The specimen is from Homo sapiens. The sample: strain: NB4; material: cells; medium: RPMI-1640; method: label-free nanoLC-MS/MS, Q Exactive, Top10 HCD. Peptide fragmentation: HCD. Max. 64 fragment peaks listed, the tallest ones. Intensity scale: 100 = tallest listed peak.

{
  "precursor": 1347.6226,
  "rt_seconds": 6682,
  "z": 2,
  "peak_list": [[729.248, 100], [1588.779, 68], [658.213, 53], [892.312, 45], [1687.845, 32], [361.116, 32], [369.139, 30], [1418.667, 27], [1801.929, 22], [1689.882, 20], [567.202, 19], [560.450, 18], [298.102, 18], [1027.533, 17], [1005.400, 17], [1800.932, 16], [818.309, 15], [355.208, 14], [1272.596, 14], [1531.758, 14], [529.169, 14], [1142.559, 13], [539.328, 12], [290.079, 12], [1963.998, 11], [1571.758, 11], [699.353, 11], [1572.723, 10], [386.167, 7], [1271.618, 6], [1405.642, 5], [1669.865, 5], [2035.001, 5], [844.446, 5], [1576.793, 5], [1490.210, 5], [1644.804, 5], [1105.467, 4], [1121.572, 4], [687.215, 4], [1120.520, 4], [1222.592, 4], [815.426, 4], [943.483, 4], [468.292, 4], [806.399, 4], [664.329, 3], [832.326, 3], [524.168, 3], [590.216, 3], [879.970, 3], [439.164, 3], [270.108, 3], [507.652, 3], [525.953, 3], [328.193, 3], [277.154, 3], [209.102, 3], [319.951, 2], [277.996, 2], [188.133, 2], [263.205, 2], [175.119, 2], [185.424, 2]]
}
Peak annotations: {"355.21": "y3", "361.12": "internal EAC(+57.02)", "468.29": "y4", "539.33": "y5", "699.35": "y6", "1027.53": "y9", "1142.56": "y10", "1271.62": "y11", "1405.64": "b12-H2O", "1418.67": "y12", "1531.76": "y13", "1571.76": "y14-NH3", "1588.78": "y14", "1687.85": "y15", "1800.93": "y16", "1801.93": "y16+i", "1964.00": "y17"}
Candidate: (+42.01)-QEAC(+57.02)EAYLVGLFEDTNLC(+57.02)AIHAK - 90%
PTMs: acetylation on the N-terminus, carbamidomethylation on C4 and carbamidomethylation on C18 | Mass error: -5.9 ppm | Protein match: Histone H3.1 (H3C1, P68431) | Location: 94-116 | Precursor neutral mass: 2693.231 Da | Order taken from the database: Q1-A6, T15-L17, H21-K23